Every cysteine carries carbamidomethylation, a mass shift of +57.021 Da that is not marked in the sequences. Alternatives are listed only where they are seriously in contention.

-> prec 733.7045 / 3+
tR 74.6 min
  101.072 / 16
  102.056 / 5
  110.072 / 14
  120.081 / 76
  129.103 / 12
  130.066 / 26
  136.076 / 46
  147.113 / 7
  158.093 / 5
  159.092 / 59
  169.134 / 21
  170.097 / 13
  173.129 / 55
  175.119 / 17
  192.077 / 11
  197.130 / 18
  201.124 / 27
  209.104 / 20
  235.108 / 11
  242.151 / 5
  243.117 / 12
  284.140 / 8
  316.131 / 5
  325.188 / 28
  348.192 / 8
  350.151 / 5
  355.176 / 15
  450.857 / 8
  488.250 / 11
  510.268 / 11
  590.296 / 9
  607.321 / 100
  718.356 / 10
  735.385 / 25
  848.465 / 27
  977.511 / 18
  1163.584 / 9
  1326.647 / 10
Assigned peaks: 175.119 is y1 +R, 510.268 is y4 +STF, 607.321 is y5 +P, 735.385 is y6 +Q, 848.465 is y7 +I, 977.511 is y8 +E, 1163.584 is y9 +W, 1326.647 is y10 +Y, 201.124 is b2 +SL, 348.192 is b3 +F, 158.093 is y1-NH3, 590.296 is y5-NH3, 718.356 is y6-NH3, 173.129 is a2, 169.134 is int(PV-CO), 197.130 is int(PV), 235.108 is int(FS), 242.151 is int(IQ), 316.131 is int(WE), 325.188 is int(PVQ), 350.151 is int(YW), 488.250 is int(PVQY), 101.072 is immonium Q, 102.056 is immonium E, 120.081 is immonium F, 136.076 is immonium Y, 159.092 is immonium W
Candidates:
  SLFSNPVQYWEIQPSTFR (99%)
PTMs: none; Chemical formula: C103H147N25O29; Theoretical neutral mass: 2198.0797 Da; Precursor mass error: +5.5 ppm; Intensity explained: 81%; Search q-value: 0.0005; Source protein: Decorin (DCN, O46542); Residues: 329-346

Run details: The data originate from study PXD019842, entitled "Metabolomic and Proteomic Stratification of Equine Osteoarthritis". Source species: Equus caballus. Conditions of this sample: material: synovial fluid; extract: ProteoMiner depleted. For digestion, trypsin was used. Spectra from Q Exactive.